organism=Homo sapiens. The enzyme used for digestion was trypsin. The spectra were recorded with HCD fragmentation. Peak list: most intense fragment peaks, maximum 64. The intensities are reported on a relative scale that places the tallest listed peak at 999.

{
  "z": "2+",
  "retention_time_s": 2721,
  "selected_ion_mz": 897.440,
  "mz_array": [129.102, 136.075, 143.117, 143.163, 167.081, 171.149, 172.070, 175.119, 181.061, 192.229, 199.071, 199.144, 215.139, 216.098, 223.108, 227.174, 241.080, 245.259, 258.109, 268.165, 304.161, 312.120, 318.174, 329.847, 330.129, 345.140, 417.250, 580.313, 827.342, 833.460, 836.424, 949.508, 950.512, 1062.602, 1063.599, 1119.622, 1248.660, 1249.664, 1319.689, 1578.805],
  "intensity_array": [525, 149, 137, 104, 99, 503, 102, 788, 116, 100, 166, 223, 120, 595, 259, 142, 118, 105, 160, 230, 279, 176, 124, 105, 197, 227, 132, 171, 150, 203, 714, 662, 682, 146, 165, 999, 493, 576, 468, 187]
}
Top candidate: SQEEAEGILQQYIER picked at isotope +1
Assignment confidence: 90%
Close rivals: n/a
Theoretical neutral mass: 1791.8639 Da
Share of listed intensity explained: 71%
Backbone bonds with an ion: 12 of 14
From protein: LIM and calponin homology domains-containing protein 1 (LIMCH1, Q9UPQ0)
Position in protein: 435-449
Observed mass: 1792.865 Da (M+1 peak)
Residues the ladder does not order: S1-Q2
Assignments: y9 1119.622, y1 175.119, y6 836.424, y7 isotope 950.512, y7 949.508, b2 216.098, y10 isotope 1249.664, y10 1248.660, y11 1319.689, y2 304.161, b3 345.140, int. EEA 330.129, int. EEA-H2O 312.120, y4 580.313, b2-NH3 199.071, y8 isotope 1063.599, int. QE 258.109, b8-NH3 827.342, imm(Y) 136.075, y8 1062.602, int. IL 227.174, y3 417.250